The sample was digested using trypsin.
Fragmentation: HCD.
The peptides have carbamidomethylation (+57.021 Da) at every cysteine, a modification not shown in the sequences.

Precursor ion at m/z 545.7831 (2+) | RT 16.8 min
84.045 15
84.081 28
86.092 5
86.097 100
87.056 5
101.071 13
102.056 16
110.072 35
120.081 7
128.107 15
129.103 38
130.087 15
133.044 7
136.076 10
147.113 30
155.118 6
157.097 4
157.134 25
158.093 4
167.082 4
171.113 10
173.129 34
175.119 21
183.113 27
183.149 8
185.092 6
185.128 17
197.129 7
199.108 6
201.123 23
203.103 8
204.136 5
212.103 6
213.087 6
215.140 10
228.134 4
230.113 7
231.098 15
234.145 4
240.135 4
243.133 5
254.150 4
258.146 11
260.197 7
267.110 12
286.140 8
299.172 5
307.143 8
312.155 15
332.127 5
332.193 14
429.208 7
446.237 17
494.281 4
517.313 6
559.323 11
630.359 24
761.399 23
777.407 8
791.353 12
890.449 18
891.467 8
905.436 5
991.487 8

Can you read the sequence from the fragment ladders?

The precursor m/z of 545.7831 at charge 2+ translates to a neutral mass of 1089.552 Da.

The y series goes from the C-terminus, and its starting value is water plus a proton (19.018):
y1 147.113: +128.095 = K
y3 332.193: +185.080 = maybe A + N, or G + Q; order not shown
y4 446.237: +114.044 = N
y5 559.323: +113.086 = L/I
y6 630.359: +71.036 = A
y7 761.399: +131.040 = M
y8 890.449: +129.050 = E
y9 991.487: +101.038 = T
Delta (MH+ - last y): 99.07 = V

Combined: VTEMALN(185.080 Da)K. These steps give only the mass of each gap. I and L are not distinguished.

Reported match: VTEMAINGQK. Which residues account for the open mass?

185.080: GQ, 185.080 by calculation
Total: 1089.549 Da calculated, 1089.552 Da from the precursor.

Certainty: 0.99
Peak labels: [(147.113, "y1"), (332.193, "y3"), (446.237, "y4"), (559.323, "y5"), (630.359, "y6"), (761.399, "y7"), (890.449, "y8"), (991.487, "y9"), (201.123, "b2"), (129.103, "y1-H2O"), (130.087, "y1-NH3"), (258.146, "y2-NH3"), (429.208, "y4-NH3"), (183.113, "b2-H2O"), (312.155, "b3-H2O"), (173.129, "a2"), (157.134, "internal AI-CO"), (185.128, "internal AI"), (203.103, "internal TE-CO"), (213.087, "internal TE-H2O"), (228.134, "internal IN"), (231.098, "internal TE"), (299.172, "internal AIN"), (332.127, "internal EMA"), (84.045, "imm E-H2O"), (84.081, "imm K-NH3"), (86.097, "imm L/I"), (87.056, "imm N"), (101.071, "imm Q"), (102.056, "imm E")]